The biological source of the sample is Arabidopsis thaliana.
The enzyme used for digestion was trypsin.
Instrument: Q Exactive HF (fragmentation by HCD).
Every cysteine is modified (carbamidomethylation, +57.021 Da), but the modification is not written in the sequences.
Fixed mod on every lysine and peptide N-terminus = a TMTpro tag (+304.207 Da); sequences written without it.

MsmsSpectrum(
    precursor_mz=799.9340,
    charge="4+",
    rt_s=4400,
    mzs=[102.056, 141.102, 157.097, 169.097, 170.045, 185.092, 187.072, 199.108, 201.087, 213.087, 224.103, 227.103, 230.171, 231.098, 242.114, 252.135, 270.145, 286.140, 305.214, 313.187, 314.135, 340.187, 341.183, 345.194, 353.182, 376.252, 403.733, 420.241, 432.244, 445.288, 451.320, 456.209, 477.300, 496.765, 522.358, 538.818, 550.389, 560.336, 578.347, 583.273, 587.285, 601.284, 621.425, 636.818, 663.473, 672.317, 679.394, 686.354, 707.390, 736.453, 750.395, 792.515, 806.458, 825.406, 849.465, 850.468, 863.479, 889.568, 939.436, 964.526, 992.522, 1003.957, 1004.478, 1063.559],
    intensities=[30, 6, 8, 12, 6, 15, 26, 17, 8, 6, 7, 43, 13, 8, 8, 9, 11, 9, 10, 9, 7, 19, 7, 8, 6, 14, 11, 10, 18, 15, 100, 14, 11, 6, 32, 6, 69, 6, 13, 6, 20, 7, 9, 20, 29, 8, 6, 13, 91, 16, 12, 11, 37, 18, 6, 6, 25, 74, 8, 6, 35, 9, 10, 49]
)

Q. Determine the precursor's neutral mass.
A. 3195.707 Da, the result of (m/z minus 1.00728) times 4.

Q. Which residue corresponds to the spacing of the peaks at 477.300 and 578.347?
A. They sit 101.047 apart, and that matches threonine (T) (residue mass 101.048).

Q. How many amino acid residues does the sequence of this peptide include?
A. Residues: 25.

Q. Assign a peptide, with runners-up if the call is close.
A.
1. ATTEVGEAPATTTEAETTELPEIVK: confident

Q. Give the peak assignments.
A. 102.056 is imm(E), 141.102 is int(AP-28), 157.097 is int(VG), 169.097 is int(AP), 187.072 is int(GE), 199.108 is int(PE-28), 201.087 is int(EA), 213.087 is int(TE-18), 227.103 is int(PE), 231.098 is int(TE), 252.135 is int(PAT-18), 270.145 is int(PAT), 286.140 is int(EVG), 305.214 is tag ion, 340.187 is int(ELP), 341.183 is int(APAT), 376.252 is b1, 445.288 is y5^2+, 451.320 is y1, 477.300 is b2, 550.389 is y2, 560.336 is b3-18, 578.347 is b3, 601.284 is int(PATTTE), 663.473 is y3, 679.394 is a4, 707.390 is b4, 792.515 is y4, 806.458 is b5, 863.479 is b6, 889.568 is y5, 964.526 is a7, 992.522 is b7, 1063.559 is b8

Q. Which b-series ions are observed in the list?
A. b1, b2, b3, b4, b5, b6, b7 and b8.

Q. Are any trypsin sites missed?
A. It has none.

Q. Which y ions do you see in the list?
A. y1, y2, y3, y4 and y5.

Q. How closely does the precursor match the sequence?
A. The computed m/z is 799.9297; the error is therefore +5.4 ppm.